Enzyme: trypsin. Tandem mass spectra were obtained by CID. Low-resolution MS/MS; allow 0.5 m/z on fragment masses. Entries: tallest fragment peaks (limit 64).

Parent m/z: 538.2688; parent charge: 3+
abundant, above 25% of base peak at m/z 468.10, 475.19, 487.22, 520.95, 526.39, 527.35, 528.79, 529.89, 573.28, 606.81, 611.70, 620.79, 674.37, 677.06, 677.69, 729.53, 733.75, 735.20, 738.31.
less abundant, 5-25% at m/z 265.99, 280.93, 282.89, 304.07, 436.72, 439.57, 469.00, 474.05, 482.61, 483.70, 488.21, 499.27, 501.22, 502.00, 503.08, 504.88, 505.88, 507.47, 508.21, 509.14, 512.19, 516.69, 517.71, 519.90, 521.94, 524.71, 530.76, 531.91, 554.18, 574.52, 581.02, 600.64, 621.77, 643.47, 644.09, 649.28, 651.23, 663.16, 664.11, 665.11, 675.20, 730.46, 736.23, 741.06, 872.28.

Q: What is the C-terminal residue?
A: Lysine, written K.

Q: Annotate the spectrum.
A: b2 = 265.99; y7(2+) = 436.72; b7(2+) = 439.57; b4 = 468.10; b4 M+1 = 469.00; b8(2+) = 475.19; y4 = 501.22; y8(2+) = 516.69; y9(2+) = 573.28; b10(2+) = 620.79; y5 = 664.11; y5 M+1 = 665.11; y11(2+) = 674.37; b11(2+) = 677.06; b12(2+) = 733.75; y6 = 735.20; y6 M+1 = 736.23; y12(2+) = 738.31; b6 = 741.06; y7 = 872.28

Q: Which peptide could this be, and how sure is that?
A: HQSDIC(cam)HAYQILK (confident)